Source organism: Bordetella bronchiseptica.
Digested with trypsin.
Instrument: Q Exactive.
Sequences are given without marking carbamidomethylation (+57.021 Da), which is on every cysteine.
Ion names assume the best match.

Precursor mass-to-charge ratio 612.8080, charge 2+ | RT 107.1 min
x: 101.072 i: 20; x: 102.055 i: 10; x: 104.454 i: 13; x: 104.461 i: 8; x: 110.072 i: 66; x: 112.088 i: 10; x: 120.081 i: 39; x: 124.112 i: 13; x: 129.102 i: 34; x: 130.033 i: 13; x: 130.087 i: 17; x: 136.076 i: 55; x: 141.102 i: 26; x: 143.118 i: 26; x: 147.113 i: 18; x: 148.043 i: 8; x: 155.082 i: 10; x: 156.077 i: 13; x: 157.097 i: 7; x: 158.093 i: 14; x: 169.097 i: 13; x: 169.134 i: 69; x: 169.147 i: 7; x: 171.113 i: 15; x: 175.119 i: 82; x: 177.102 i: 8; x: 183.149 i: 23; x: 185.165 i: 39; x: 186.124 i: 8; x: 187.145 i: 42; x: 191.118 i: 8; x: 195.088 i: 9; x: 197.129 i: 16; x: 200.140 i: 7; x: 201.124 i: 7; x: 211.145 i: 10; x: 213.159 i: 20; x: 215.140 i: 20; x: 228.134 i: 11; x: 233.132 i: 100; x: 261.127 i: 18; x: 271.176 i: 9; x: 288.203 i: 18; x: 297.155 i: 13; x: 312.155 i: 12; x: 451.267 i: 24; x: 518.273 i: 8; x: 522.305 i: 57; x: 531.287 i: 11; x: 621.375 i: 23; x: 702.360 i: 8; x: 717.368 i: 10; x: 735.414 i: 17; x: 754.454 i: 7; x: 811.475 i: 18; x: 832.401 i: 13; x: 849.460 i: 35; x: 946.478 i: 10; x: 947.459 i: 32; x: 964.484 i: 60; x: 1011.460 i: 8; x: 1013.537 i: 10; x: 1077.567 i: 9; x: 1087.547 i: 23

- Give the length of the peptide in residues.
  Its length is 10 residues.

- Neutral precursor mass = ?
  Result 1223.601 Da; calc: (m/z − 1.00728) × 2.

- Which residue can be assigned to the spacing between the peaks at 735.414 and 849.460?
  Subtraction gives 114.046, which matches the residue mass of asparagine (N) (114.043).

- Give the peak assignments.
  - y1 +R, 175.12
- y2 +L, 288.20
- y3 +Y, 451.27
- y4 +A, 522.31
- y5 +V, 621.38
- y6 +N, 735.41
- y7 +N, 849.46
- y8 +D, 964.48
- y9 +L, 1077.57
- b2 +M(ox)L, 261.13
- y1-NH3, 158.09
- y2-NH3, 271.18
- y8-H2O, 946.48
- y8-NH3, 947.46
- b2-CH4SO, 197.13
- b3-CH4SO, 312.16
- a2, 233.13
- int. VA-CO, 143.12
- int. VA, 171.11
- immonium R-NH3, 112.09
- immonium Y, 136.08

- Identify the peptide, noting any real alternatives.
  * M(ox)LDNNVAYLR 99%

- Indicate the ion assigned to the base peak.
  That's a2 at m/z 233.132, in other words the first 2 residues (ML), charge 1+, minus CO.

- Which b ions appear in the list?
  b2.